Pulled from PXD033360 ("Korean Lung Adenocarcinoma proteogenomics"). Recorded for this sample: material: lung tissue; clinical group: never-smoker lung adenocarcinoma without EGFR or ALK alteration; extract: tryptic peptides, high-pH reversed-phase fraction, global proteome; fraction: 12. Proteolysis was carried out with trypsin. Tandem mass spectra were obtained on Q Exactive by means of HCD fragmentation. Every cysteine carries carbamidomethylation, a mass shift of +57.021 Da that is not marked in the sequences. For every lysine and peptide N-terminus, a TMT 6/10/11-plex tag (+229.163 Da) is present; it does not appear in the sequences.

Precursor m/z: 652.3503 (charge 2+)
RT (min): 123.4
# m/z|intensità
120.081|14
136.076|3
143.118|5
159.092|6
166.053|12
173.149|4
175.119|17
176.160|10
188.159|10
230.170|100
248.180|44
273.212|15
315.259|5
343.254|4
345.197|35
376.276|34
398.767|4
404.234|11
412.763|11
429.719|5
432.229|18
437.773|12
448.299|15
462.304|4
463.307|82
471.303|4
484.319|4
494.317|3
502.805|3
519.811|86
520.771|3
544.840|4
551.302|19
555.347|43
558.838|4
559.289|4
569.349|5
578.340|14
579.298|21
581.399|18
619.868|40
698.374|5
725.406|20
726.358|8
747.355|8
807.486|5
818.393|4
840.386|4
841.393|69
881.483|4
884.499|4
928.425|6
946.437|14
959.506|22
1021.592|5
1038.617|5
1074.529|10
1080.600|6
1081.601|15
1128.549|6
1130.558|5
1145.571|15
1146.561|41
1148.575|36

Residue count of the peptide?
Residues: 7.

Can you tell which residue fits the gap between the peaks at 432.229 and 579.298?
The interval measures 147.069 and matches phenylalanine (F), residue mass 147.068.

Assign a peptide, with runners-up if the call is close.
DSFFDSK
P(correct): 99%

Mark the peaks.
y1+	376.28
y2+	463.31
y3+	578.34
y4+	725.41
y6+	959.51
b1+	345.20
b2+	432.23
b3+	579.30
b5+	841.39
b6+	928.43
a2+	404.23
a3+	551.30
imm(F)	120.08
intact tag	230.17

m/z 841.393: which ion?
The peak at m/z 841.393 is the ion b5+, which here means the first 5 residues (DSFFD), charge 1+.

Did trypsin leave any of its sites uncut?
Missed sites: 0.

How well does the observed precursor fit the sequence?
By calculation the m/z is 652.3504, which means an error of -0.1 ppm.

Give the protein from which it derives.
Anoctamin-1 (ANO1, Q5XXA6), residues 238 to 244.